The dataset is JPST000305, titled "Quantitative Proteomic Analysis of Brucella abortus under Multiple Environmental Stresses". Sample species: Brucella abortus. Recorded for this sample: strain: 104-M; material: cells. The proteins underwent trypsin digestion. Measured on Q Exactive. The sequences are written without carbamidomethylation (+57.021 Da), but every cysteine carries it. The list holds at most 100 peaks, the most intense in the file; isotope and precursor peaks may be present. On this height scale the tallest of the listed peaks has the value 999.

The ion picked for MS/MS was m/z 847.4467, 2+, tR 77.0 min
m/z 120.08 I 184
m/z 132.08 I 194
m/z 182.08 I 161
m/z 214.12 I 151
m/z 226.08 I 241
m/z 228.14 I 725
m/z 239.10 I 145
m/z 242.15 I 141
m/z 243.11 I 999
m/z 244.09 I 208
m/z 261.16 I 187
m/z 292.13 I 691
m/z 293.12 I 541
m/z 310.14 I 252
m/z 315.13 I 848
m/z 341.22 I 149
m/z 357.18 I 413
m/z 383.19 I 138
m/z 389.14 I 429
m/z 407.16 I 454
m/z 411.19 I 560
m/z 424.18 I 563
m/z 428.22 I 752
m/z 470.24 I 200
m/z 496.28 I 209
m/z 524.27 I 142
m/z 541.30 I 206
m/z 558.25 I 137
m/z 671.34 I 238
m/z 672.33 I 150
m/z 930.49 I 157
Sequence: LNEALFLELGAVNQY (0.99)
Precursor mass error: +3.9 ppm
Share of listed intensity explained: 85%
Backbone bonds with an ion: 8 of 14
Source protein: Bacterioferritin (bfr, F8WJU0)
Protein positions: 11-25
Organism: Brucella abortus
Neutral mass: 1692.879 Da
Specificity: one end was not made by the enzyme
Residues the ladder does not order: L1-N2, F6-E8, L9-V12
Explained peaks: 182.08 = y1, 310.14 = y2, 424.18 = y3, 228.14 = b2, 357.18 = b3, 428.22 = b4, 541.30 = b5, 930.49 = b8, 292.13 = y2-H2O, 293.12 = y2-NH3, 407.16 = y3-NH3, 411.19 = b4-NH3, 524.27 = b5-NH3, 671.34 = b6-NH3, 214.12 = int(VN), 226.08 = int(NE-H2O), 242.15 = int(LGA), 243.11 = int(NQ), 244.09 = int(NE), 261.16 = int(LF), 315.13 = int(NEA), 341.22 = int(LGAV), 120.08 = imm F